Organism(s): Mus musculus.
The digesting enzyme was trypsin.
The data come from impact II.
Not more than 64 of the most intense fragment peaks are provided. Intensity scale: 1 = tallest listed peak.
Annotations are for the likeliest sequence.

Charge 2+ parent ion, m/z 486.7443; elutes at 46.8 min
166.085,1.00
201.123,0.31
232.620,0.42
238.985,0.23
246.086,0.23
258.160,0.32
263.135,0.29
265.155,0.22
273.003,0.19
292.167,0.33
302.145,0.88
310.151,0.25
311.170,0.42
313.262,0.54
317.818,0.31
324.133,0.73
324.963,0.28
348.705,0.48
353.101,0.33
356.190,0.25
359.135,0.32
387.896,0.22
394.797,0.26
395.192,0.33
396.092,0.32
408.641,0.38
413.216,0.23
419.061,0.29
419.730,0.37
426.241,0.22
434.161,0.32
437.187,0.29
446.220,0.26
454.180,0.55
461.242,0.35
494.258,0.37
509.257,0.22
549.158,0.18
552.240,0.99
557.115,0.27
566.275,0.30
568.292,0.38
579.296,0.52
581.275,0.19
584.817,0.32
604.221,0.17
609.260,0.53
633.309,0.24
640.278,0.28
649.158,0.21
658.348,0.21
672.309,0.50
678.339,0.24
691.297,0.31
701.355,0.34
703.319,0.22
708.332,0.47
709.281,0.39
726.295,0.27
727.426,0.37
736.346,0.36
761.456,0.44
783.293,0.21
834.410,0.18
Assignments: 166.085 = y1 +F; 265.155 = y2 +V; 324.133 = b3 +EGH; 552.240 = b5 +EV; 708.332 = b7 +VG; 413.216 = y8-H2O²⁺; 633.309 = b6-H2O; 395.192 = b8-H2O²⁺
Top hit: EGHEVVGVF
Confidence in the match: probable, 90%
Modified residues: none
Calculated mass: 971.4712 Da
Precursor error: +2.9 ppm
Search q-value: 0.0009
Protein match: Cytosolic 10-formyltetrahydrofolate dehydrogenase (Aldh1l1, Q8R0Y6)
Protein positions: 22-30
Taxon: Mus musculus
Neutral mass: 971.474 Da
Termini: one end was not made by the enzyme